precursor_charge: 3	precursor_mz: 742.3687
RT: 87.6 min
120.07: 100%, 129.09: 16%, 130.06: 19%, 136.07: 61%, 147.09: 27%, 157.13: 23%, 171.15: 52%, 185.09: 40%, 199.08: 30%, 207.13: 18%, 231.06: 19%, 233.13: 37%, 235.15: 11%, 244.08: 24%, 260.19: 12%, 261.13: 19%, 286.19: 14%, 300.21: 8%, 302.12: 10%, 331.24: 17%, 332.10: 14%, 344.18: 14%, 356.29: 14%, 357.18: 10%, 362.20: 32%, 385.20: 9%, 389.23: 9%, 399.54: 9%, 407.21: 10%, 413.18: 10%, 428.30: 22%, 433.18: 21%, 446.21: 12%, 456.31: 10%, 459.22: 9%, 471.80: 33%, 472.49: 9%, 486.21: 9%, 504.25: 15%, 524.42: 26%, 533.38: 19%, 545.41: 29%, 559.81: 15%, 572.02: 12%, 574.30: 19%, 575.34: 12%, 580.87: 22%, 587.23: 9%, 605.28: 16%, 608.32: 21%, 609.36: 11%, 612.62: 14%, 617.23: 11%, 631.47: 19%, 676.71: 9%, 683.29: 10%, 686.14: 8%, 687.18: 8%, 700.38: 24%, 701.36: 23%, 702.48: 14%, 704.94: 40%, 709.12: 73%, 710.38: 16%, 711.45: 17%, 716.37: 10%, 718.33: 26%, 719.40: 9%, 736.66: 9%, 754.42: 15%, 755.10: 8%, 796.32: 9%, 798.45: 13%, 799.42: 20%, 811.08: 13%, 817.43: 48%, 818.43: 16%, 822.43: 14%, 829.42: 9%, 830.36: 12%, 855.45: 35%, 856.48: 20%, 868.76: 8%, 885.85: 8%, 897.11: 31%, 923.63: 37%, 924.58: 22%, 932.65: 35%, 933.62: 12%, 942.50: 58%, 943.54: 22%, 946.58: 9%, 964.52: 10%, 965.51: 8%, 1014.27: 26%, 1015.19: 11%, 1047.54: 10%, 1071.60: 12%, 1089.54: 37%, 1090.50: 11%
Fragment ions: 120.07 [immonium F], 129.09 [y1-18], 130.06 [y1-17], 136.07 [immonium Y], 147.09 [y1], 171.15 [a2], 199.08 [b2], 260.19 [y2], 331.24 [y3], 344.18 [b3-18], 362.20 [b3], 428.30 [y4-18 or y8(2+)], 433.18 [b4], 446.21 [y4], 471.80 [y9(2+)], 533.38 [b10(2+)], 545.41 [y10(2+)], 574.30 [y5], 580.87 [y11(2+)], 587.23 [b6-18], 605.28 [b6], 631.47 [y12(2+)], 686.14 [b13(2+)], 700.38 [b7-18], 704.94 [y13(2+)], 709.12 [y20(3+)], 711.45 [y6], 718.33 [b7], 719.40 [b7 isotope], 754.42 [y14(2+)], 798.45 [y7], 799.42 [b8-18], 811.08 [y15(2+)], 817.43 [b8], 818.43 [b8 isotope], 855.45 [y8], 856.48 [y8 isotope], 897.11 [y17(2+)], 932.65 [y18(2+)], 942.50 [y9], 943.54 [y9 isotope], 964.52 [b9], 965.51 [b9 isotope], 1014.27 [y19(2+)], 1047.54 [b10-18], 1089.54 [y10], 1090.50 [y10 isotope]
Ranked matches:
- TPYAGDLVFTAFSGSHQDAIK (prob. 99%)
Precursor mass error: +1.9 ppm; Intensity explained: 62%; Cleavages seen: 19 of 20; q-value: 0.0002; Protein: 2-isopropylmalate synthase (leuA, A0A7Y7QSU8); Location: 323-343; Observed mass: 2224.084 Da

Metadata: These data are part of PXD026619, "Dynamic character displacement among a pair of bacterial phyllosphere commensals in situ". The study covers Rhizobium sp. Leaf68 and Sphingomonas sp. Leaf257. Enzyme: trypsin. Instrument: Orbitrap Fusion, HCD. Fragments were measured at unit resolution, so match them within 0.5 m/z.